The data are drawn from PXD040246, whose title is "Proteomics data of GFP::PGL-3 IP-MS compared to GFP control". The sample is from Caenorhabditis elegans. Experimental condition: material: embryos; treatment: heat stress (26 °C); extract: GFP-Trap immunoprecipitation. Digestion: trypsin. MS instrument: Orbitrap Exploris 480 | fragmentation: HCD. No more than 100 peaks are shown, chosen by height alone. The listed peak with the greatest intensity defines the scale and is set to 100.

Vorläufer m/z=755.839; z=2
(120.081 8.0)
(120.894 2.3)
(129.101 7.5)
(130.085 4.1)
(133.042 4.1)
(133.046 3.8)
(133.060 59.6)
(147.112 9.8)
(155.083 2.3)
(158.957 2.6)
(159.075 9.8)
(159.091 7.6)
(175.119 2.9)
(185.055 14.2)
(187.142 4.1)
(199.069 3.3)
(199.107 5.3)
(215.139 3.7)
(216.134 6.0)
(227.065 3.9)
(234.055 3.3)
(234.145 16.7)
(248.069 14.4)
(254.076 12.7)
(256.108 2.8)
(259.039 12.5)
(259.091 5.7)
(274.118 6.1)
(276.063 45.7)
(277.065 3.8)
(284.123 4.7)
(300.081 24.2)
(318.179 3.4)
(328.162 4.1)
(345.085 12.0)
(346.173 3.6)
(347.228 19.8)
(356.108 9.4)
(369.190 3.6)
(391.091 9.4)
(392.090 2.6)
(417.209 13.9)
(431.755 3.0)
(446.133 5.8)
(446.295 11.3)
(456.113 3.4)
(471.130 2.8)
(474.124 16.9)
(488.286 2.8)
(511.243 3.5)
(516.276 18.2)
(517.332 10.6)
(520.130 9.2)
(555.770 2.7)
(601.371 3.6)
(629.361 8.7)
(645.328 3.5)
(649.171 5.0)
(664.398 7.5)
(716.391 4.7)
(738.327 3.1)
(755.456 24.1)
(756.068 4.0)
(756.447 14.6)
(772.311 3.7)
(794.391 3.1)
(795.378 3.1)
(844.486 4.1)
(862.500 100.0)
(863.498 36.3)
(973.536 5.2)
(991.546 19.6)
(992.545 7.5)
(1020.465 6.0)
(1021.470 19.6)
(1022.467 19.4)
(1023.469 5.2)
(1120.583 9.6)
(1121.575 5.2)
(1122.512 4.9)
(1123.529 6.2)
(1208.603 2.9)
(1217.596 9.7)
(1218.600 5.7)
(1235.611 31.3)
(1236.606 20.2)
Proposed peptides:
  DC[Carbamidomethyl]S[Formyl]EEPTFAVLSK [90%]
Formula: C64H99N15O25S; Theoretical neutral mass: 1509.6657 Da; Intensity explained: 57%; Backbone bonds with an ion: 10 of 12; Residues whose order the peaks leave open: D1-C2, P6-T7
Labelled peaks: 147.112 -> y1; 234.145 -> y2; 347.228 -> y3; 446.295 -> y4; 517.332 -> y5; 664.398 -> y6; 862.500 -> y8; 431.755 -> y8²⁺; 991.546 -> y9; 1120.583 -> y10; 1235.611 -> y11; 276.063 -> b2; 391.091 -> b3; 520.130 -> b4; 649.171 -> b5; 129.101 -> y1-H2O; 130.085 -> y1-NH3; 216.134 -> y2-H2O; 844.486 -> y8-H2O; 973.536 -> y9-H2O; 1217.596 -> y11-H2O; 248.069 -> a2; 199.107 -> int PT; 259.091 -> int EE; 318.179 -> int FAV; 328.162 -> int PTF-H2O; 346.173 -> int PTF; 417.209 -> int PTFA; 516.276 -> int PTFAV; 629.361 -> int PTFAVL; 120.081 -> imm F; 133.042 -> imm C(cam); 277.065 -> b2 iso1; 863.498 -> y8 iso1; 992.545 -> y9 iso1; 1218.600 -> y11-H2O iso1; 1236.606 -> y11 iso1